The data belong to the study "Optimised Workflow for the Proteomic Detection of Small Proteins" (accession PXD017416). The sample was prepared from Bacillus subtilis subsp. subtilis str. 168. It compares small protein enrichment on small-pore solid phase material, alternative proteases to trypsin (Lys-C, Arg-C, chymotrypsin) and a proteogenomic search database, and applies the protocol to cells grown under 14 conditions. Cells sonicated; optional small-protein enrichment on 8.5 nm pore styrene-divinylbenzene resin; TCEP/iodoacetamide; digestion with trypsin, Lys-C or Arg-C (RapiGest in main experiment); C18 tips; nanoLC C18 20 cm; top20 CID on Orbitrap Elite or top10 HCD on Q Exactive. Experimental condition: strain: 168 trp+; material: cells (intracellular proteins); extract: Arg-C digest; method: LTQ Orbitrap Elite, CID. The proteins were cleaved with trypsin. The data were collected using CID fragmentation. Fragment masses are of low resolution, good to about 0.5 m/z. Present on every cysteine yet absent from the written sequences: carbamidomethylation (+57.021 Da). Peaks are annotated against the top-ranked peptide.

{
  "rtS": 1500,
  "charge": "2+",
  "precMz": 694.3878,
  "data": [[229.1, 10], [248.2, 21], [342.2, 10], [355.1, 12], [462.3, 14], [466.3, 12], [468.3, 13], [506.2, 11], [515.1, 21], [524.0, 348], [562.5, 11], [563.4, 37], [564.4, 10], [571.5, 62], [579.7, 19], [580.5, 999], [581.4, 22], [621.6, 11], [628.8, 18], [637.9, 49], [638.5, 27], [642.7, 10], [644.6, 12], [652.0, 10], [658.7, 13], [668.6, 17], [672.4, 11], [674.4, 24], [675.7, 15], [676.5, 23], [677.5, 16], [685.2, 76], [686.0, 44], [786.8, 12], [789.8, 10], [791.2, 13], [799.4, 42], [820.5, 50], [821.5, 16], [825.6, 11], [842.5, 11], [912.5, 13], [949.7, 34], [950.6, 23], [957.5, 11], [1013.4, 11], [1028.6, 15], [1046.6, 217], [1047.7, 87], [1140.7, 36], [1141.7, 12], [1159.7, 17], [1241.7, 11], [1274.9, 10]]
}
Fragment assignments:
ion	m/z
y2 +TK	248.2
y5 +TTI	563.4
y6 +I	676.5
y9 +IPC	1046.6
y9²⁺	524.0
y11²⁺ +LD	637.9
b10	1140.7
y5+i	564.4
y9+i	1047.7
b10+i	1141.7
Candidate peptides: {"LLDIPCITTITK": "fairly high"}
PTMs: only the fixed ones; Formula: C62H110N14O19S; Precursor error: -13.1 ppm; Intensity explained: 31%; Bond coverage: 5 of 11; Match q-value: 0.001; From protein: Electron transfer flavoprotein subunit beta (etfB, P94550); Residues: 134-145; Specificity: one end was not made by the enzyme